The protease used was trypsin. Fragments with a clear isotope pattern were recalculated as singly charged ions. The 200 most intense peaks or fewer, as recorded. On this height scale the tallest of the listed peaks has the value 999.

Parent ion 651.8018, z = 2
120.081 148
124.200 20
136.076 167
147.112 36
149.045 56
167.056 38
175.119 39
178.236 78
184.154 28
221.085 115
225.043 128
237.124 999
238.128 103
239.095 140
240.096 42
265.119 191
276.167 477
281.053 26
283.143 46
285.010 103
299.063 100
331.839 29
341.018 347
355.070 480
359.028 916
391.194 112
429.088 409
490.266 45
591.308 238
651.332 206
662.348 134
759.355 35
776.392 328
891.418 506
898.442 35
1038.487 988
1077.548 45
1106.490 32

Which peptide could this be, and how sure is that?
TYFDNATVDTR (0.99)

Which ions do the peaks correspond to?
120.08: imm F | 136.08: imm Y | 175.12: y1 | 237.12: a2 | 238.13: a2 isotope | 265.12: b2 | 276.17: y2 | 391.19: y3 | 490.27: y4 | 591.31: y5 | 662.35: y6 | 776.39: y7 | 891.42: y8 | 1038.49: y9

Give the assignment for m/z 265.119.
m/z 265.119: b2, the first 2 residues (TY), charge 1+.

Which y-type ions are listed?
y1, y2, y3, y4, y5, y6, y7, y8 and y9.

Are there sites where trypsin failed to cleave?
There are none.

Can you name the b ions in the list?
b2.